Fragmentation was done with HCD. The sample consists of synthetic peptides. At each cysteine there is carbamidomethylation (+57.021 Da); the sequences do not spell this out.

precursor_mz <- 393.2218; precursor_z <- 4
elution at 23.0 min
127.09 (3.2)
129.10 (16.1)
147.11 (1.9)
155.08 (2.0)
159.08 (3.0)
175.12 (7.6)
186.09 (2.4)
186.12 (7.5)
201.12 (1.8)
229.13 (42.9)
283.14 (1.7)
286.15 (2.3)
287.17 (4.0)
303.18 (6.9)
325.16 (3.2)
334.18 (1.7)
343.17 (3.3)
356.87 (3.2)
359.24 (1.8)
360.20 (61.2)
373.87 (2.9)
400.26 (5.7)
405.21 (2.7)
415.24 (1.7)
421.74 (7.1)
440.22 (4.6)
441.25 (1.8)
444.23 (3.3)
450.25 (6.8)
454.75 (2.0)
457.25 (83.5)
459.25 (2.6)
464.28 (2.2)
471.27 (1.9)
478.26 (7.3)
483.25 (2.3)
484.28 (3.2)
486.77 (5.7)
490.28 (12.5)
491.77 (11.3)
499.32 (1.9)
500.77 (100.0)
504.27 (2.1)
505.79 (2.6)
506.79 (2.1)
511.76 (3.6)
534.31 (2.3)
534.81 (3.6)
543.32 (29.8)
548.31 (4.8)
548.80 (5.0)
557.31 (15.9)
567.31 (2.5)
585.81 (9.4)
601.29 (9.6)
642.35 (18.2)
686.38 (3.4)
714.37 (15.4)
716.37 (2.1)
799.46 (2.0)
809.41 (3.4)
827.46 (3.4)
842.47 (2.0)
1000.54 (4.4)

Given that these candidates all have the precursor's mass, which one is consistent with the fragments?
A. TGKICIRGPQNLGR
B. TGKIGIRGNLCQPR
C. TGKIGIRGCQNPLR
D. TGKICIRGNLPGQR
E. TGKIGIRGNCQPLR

Candidate D.

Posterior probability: 99%
Matched peaks: 500.77 -> b9²⁺, 457.25 -> y4, 360.20 -> y3, 229.13 -> y4²⁺, 642.35 -> y11²⁺, 557.31 -> b10²⁺, 490.28 -> y13³⁺, 491.77 -> b9-H2O²⁺, 585.81 -> y10²⁺, 175.12 -> y1, 186.12 -> int GK, 303.18 -> y2, 400.26 -> b4, 548.80 -> b10-NH3²⁺, 548.31 -> b10-H2O²⁺, 440.22 -> y4-NH3, 1000.54 -> b9, 287.17 -> b3, 343.17 -> y3-NH3, 127.09 -> int PG-CO, 159.08 -> b2, 505.79 -> y9²⁺, 186.09 -> int GQ, 286.15 -> y2-NH3, 155.08 -> int PG, 471.27 -> y12³⁺, 283.14 -> int PGQ, 334.18 -> b9³⁺, 415.24 -> b7²⁺